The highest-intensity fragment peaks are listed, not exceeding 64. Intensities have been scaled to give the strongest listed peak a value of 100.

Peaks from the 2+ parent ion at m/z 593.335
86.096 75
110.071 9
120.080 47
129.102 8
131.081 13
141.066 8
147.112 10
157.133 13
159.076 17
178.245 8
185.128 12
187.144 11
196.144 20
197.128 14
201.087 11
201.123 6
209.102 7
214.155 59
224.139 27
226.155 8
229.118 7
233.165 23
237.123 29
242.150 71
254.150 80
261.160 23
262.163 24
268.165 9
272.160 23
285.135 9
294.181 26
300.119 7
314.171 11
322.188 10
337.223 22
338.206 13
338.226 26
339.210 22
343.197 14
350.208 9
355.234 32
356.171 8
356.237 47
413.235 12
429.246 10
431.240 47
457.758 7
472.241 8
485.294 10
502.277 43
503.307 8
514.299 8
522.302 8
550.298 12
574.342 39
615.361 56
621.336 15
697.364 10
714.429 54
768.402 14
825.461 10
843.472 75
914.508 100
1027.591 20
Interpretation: GTLAEVLAHFK, confident, 99%
PTMs: none
Calculated monoisotopic mass: 1184.6554 Da
Intensity explained: 58%
Backbone bonds with an ion: 9 of 10
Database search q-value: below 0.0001
What each peak is: 147.112 -> y1; 294.181 -> y2; 431.240 -> y3; 502.277 -> y4; 615.361 -> y5; 714.429 -> y6; 843.472 -> y7; 914.508 -> y8; 457.758 -> y8^2; 1027.591 -> y9; 514.299 -> y9^2; 159.076 -> b2; 272.160 -> b3; 343.197 -> b4; 472.241 -> b5; 129.102 -> y1-H2O; 825.461 -> y7-H2O; 413.235 -> y7-H2O^2; 141.066 -> b2-H2O; 254.150 -> b3-H2O; 131.081 -> a2; 157.133 -> LA-CO internal; 185.128 -> LA internal; 201.087 -> AE internal; 201.123 -> EV-CO internal; 209.102 -> AH internal; 229.118 -> EV internal; 285.135 -> HF internal; 314.171 -> LAE internal; 322.188 -> LAH internal; 356.171 -> AHF internal; 86.096 -> immonium L/I; 110.071 -> immonium H; 120.080 -> immonium F

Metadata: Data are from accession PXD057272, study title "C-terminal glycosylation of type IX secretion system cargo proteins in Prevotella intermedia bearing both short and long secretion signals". Material from Prevotella intermedia ATCC 25611 = DSM 20706 was analysed. Sample conditions: strain: ATCC 25611; medium: brain-heart infusion and tryptic soy broth with hemin, vitamin K and cysteine; time: 24 h growth. Digestion: trypsin. These spectra were measured on Orbitrap Fusion Lumos.